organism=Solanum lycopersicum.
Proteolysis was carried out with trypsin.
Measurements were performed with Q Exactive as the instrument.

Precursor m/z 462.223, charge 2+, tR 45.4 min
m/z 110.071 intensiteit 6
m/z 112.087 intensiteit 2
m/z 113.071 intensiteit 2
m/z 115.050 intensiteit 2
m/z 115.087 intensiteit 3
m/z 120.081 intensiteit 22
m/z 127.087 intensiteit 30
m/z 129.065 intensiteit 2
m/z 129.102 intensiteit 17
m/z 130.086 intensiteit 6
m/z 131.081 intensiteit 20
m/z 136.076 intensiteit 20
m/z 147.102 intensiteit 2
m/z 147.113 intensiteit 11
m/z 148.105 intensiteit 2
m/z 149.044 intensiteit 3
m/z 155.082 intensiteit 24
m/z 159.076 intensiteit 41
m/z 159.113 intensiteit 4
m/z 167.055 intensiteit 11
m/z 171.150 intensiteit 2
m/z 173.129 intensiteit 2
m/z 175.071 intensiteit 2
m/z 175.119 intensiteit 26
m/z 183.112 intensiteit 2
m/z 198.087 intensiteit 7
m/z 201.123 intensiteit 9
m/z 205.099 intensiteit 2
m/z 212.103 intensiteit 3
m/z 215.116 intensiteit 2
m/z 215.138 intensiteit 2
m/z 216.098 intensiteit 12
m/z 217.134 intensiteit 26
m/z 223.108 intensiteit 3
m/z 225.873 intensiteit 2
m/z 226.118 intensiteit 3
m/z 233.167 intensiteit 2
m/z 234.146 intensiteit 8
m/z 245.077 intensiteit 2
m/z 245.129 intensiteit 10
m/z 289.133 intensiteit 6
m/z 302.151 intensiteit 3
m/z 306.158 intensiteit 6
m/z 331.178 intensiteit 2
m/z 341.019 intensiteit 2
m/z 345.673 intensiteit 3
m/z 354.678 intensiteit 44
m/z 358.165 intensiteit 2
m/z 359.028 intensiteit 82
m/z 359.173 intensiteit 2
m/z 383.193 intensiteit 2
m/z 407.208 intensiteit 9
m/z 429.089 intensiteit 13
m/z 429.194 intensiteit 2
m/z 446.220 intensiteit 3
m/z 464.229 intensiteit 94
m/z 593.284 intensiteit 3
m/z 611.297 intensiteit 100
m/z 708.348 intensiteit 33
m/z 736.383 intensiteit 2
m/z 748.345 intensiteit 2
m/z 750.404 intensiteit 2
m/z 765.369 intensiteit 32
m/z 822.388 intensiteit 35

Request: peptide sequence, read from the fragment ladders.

Precursor record: m/z 462.223 | charge 2+ | neutral mass 922.431 Da.

y ladder, read from the C-terminal end, beginning with water plus a proton (19.018):
y1 175.119: +156.101 = R
y2 306.158: +131.039 = M
y3 407.208: +101.050 = T
y4 464.229: +57.021 = G
y5 611.297: +147.068 = F
y6 708.348: +97.051 = P
y7 765.369: +57.021 = G
y8 822.388: +57.019 = G
MH+ - last y ion: 101.05 = T

Take a proton (1.007) as the start and read the b series from the N-terminus:
b2 159.076: +158.069 = a gap, perhaps A + S, or G + T
b3 216.098: +57.022 = G

Peptide match TGGPFGTMR; calc. mass 922.433 Da.

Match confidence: 99%
Assignments:
112.087 → imm. R-NH3
115.050 → internal-GG
120.081 → imm. F
127.087 → internal-GP-CO
131.081 → a2
155.082 → internal-GP
159.076 → b2
175.119 → y1
198.087 → b3-H2O
205.099 → internal-FG
212.103 → internal-GGP
216.098 → b3
217.134 → internal-PF-CO
245.129 → internal-PF
289.133 → y2-NH3
302.151 → internal-GPF
306.158 → y2
345.673 → y6-H2O++
354.678 → y6++
359.173 → internal-GGPF
383.193 → y7++
407.208 → y3
446.220 → y4-H2O
464.229 → y4
593.284 → y5-H2O
611.297 → y5
708.348 → y6
748.345 → y7-NH3
765.369 → y7
822.388 → y8